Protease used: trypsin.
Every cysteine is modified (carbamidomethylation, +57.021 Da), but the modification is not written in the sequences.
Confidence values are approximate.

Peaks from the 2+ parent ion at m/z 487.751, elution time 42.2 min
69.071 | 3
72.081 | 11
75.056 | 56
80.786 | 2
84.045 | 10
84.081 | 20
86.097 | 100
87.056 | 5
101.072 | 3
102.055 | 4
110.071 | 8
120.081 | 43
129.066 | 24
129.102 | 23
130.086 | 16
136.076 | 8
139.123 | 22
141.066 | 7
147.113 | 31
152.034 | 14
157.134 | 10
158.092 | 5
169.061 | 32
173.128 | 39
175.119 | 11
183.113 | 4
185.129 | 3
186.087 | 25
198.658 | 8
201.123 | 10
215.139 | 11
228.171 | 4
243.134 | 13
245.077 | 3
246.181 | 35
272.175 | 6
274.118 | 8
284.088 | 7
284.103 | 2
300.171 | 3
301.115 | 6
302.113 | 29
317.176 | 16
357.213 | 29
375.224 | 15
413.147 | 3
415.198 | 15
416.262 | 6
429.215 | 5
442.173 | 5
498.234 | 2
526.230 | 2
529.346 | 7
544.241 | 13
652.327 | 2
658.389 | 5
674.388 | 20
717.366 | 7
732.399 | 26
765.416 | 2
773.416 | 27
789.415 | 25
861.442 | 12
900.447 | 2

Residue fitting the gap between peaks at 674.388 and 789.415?
That is a gap of 115.027, so it matches aspartate (D) (residue mass 115.027).

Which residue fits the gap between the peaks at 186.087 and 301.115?
The distance between the peaks is 115.028, which fits the residue mass of aspartate (D), 115.027.

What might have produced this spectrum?
1. GQDWIEVK [99%]

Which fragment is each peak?
imm V (72.081), imm E-18 (84.045), imm K-17 (84.081), imm L/I (86.097), imm Q (101.072), imm E (102.055), y1-18 (129.102), y1-17 (130.086), y1 (147.113), a2 (158.092), b2-17 (169.061), b2 (186.087), y2-18 (228.171), y2 (246.181), b3-17 (284.088), b3 (301.115), y3-18 (357.213), y3 (375.224), internal DWI (415.198), internal WIE (429.215), internal DWIE (544.241), y5 (674.388), y6 (789.415), y7-17 (900.447)